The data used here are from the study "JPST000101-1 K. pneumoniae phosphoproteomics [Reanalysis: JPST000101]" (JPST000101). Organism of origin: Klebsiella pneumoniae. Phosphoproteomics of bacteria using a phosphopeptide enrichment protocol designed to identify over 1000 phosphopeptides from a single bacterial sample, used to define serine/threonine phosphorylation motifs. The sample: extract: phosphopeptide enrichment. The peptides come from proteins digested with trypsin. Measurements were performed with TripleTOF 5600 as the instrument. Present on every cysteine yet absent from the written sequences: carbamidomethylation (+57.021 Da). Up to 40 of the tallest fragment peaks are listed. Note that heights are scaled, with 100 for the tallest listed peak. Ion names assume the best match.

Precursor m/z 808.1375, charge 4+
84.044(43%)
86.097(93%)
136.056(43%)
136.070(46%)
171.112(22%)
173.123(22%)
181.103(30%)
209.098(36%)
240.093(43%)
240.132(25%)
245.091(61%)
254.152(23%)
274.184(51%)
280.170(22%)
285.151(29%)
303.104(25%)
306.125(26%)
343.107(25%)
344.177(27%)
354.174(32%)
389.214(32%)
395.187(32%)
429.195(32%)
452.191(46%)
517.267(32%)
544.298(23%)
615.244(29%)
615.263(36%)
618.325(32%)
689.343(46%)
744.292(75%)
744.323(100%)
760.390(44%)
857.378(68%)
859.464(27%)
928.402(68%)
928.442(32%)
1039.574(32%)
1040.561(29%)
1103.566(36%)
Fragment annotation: 389.214 is y4 | 517.267 is y5 | 618.325 is y6 | 760.390 is y8 | 859.464 is y9 | 1103.566 is y11 | 452.191 is b5 | 615.244 is b6 | 744.292 is b7 | 857.378 is b8 | 429.195 is b8 2+ | 928.402 is b9 | 306.125 is b3-H2O | 171.112 is int(GL) | 84.044 is E-H2O immonium | 86.097 is L/I immonium
Candidate: HADAGYEIAIECAAEQGLNLPM(ox)VAATQGNAK
Certainty: probable
Modified residues: oxidation on M22; Molecular formula: C136H217N39O48S2; Calculated mass: 3228.5180 Da; Mass error: +0.9 ppm; Explained intensity: 45%; Source protein: Urocanate hydratase (hutU, A6T6L0); Order not shown by the fragments: H1-G5, I10-L20, P21-M22, G28-K31